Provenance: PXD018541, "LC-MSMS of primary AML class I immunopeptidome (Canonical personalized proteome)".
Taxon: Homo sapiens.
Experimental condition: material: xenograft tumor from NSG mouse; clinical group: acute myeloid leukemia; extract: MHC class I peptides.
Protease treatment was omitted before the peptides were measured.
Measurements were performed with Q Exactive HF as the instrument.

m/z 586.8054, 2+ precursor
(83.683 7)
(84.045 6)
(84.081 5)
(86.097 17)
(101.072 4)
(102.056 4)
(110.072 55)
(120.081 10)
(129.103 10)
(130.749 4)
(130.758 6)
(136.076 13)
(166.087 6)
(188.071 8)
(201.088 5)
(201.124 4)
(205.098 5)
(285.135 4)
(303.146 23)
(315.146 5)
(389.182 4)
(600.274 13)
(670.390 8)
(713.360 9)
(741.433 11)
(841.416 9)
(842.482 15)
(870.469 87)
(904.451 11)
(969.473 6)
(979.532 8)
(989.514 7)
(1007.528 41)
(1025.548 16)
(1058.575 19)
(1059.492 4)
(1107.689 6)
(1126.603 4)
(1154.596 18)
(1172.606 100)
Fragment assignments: 84.045 imm(E-H2O); 86.097 imm(L/I); 102.056 imm(E); 110.072 imm(H); 120.081 imm(F); 166.087 y(1); 201.088 int AE; 201.124 int LS; 285.135 y(2)-H2O; 303.146 y(2); 670.390 b(6); 741.433 b(7); 870.469 b(8); 979.532 a(9); 989.514 b(9)-H2O; 1007.528 b(9); 1172.606 precursor
Possible sequences:
- REILSAAEHF, probability 55%
- REIISAAEHF, probability 30%
I/L variants: identical fragment masses.
Precursor neutral mass: 1171.596 Da